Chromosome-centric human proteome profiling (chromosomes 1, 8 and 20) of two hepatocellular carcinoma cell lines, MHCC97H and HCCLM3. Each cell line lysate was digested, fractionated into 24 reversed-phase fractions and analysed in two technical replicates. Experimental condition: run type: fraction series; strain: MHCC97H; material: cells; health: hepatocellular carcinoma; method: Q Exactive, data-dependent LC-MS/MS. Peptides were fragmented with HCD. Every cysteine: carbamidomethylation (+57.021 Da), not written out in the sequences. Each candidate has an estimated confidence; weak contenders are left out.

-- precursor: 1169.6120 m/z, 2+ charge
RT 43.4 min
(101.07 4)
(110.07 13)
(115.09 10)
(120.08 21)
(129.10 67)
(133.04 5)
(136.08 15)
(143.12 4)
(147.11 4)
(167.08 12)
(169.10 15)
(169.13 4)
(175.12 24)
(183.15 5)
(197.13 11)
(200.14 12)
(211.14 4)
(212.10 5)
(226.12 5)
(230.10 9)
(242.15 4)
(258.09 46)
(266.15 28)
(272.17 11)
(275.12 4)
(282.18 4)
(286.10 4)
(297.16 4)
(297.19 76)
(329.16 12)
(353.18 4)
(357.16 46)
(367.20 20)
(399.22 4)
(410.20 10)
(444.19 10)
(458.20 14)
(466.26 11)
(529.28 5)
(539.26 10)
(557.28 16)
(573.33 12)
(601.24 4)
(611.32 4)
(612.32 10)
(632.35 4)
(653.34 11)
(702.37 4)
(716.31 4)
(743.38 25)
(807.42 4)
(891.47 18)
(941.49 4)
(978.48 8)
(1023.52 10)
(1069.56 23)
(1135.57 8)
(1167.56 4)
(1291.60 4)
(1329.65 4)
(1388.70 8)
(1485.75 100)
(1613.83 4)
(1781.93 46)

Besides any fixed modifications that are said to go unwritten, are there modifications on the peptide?
Negative.

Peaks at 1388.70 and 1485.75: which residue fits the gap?
The gap is 97.05, which matches proline (P), residue mass 97.05.

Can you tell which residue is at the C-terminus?
Arginine, i.e. R.

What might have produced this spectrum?
LSPCVPAKPPLAEFEEGLLDR
Confidence: 0.99

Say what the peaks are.
immonium F at 120.08 | immonium C(cam) at 133.04 | y1 at 175.12 | PLA internal at 282.18 | PAK internal at 297.19 | PCV internal at 357.16 | GLLD internal at 399.22 | SPCV internal at 444.19 | b4 at 458.20 | a5 at 529.28 | b5-H2O at 539.26 | b5 at 557.28 | y5 at 573.33 | PCVPAK internal at 653.34 | y6 at 702.37 | y13++ at 743.38 | y14++ at 807.42 | y16++ at 891.47 | y8 at 978.48 | y19++ at 1069.56 | y12 at 1388.70 | y13 at 1485.75 | y14 at 1613.83 | y16 at 1781.93